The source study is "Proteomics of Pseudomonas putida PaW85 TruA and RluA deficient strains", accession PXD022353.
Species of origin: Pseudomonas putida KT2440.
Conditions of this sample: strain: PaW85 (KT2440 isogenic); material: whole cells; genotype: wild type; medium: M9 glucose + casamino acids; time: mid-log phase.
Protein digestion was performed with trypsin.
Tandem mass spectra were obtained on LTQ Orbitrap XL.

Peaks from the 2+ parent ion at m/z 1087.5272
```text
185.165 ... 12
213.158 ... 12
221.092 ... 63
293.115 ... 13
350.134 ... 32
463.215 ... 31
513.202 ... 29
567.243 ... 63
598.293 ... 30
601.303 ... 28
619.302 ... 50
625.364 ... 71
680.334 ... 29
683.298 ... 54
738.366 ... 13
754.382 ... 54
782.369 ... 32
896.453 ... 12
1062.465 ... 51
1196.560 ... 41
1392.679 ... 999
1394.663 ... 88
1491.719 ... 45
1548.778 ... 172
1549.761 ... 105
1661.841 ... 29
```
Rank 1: YGYELGVPVNWSAYEDIAK, probability 90%
Mods: none
Chemical formula: C102H144N22O31
Theoretical neutral mass: 2173.0368 Da
Bonds covered: 8 of 18
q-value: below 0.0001
Protein match: Sugar ABC transporter, periplasmic sugar-binding protein (PP_2264, Q88KM6)
Protein's organism: Pseudomonas putida
Precursor neutral mass: 2173.040 Da
Residues the ladder does not order: Y1-G2, Y3-E4, P8-V9, N10-W11, S12-A13, Y14-K19
Fragment annotation: 221.09 -> b(2), 293.12 -> int YE, 350.13 -> int GYE, 463.22 -> int GYEL, 513.20 -> b(4), 683.30 -> b(6), 738.37 -> y(6), 782.37 -> b(7), 896.45 -> y(8), 1196.56 -> y(10), 1392.68 -> y(12), 1491.72 -> y(13), 1548.78 -> y(14), 1661.84 -> y(15)